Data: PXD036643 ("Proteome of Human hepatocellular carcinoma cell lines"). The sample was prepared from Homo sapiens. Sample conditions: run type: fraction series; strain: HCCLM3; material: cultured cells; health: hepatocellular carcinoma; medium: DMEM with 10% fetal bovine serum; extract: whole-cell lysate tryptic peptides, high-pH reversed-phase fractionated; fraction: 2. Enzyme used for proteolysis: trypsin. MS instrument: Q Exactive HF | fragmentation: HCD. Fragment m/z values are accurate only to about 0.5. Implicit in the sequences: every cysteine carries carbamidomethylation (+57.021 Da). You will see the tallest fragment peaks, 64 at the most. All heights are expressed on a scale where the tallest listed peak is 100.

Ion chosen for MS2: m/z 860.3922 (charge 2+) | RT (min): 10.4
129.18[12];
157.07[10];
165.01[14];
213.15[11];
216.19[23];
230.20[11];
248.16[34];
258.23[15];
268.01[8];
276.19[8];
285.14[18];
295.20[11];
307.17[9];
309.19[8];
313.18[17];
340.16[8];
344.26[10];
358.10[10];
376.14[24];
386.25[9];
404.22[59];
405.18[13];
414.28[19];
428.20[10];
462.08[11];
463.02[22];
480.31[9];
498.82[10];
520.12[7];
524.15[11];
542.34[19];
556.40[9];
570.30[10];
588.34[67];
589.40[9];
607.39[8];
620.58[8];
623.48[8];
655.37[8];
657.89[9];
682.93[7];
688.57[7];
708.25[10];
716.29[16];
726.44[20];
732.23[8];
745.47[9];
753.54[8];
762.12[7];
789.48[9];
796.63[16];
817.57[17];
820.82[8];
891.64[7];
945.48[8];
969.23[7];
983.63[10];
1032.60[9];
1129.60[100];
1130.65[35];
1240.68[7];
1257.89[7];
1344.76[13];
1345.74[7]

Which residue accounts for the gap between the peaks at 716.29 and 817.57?
The gap is 101.28, which matches threonine (T), residue mass 101.05.

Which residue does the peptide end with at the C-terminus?
Lysine (K).

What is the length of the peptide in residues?
Length: 15 residues.

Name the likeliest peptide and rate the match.
SCQSQPSQTKPSPCK (0.99)

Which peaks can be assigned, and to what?
y_2 307.17, y_3 404.22, y_5 588.34, y_6 716.29, y_7 817.57, y_8 945.48, y_9 1032.60, y_10 1129.60, y_11 1257.89, y_12 1344.76, b_2 248.16, b_3 376.14, b_4 463.02, y_1-18 129.18, y_3-18 386.25, y_5-18 570.30, y_11-17 1240.68, y_11-18^2+ 620.58, b_2-18 230.20, b_3-18 358.10, y_3 13C 405.18, y_5 13C 589.40, y_10 13C 1130.65, y_12 13C 1345.74